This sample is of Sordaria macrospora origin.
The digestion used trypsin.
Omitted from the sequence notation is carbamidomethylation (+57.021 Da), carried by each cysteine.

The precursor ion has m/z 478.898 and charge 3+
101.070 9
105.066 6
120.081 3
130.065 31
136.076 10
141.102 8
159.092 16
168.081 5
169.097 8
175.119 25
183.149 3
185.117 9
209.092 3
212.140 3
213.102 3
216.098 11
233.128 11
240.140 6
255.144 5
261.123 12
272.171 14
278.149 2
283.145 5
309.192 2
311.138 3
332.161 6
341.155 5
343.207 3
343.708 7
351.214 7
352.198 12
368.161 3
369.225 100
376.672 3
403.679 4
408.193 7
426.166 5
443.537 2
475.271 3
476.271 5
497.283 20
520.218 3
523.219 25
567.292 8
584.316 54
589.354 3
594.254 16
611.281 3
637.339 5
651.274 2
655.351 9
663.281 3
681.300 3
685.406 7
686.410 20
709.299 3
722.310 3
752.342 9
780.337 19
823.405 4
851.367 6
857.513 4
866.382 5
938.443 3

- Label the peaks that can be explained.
  175.119 = y1 +R; 272.171 = y2 +P; 369.225 = y3 +P; 185.117 = y3 2+; 497.283 = y4 +Q; 584.316 = y5 +S; 655.351 = y6 +A; 169.097 = b2 +AP; 332.161 = b3 +Y; 594.254 = b5 +FD; 780.337 = b6 +W; 851.367 = b7 +A; 255.144 = y2-NH3; 351.214 = y3-H2O; 352.198 = y3-NH3; 567.292 = y5-NH3; 637.339 = y6-H2O; 938.443 = y8-H2O; 141.102 = a2; 752.342 = a6; 216.098 = internal SQ; 233.128 = internal PY-CO; 261.123 = internal PY; 283.145 = internal YF-CO; 311.138 = internal YF; 408.193 = internal PYF; 426.166 = internal YFD; 520.218 = internal FDWA; 523.219 = internal PYFD; 709.299 = internal PYFDW; 101.070 = immonium Q; 120.081 = immonium F; 136.076 = immonium Y; 159.092 = immonium W

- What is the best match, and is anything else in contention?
  APYFDWASQPPR, very strong, 99%

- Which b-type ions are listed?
  b2, b3, b5, b6 and b7.

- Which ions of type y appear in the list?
  y1, y2, y3, y4, y5 and y6.

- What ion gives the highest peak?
  m/z: 369.225 | Ion: y3 | Description: the last 3 residues (PPR), charge 1+

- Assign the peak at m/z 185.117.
  Ion y3 2+ is the peak at m/z 185.117: the last 3 residues (PPR), charge 2+.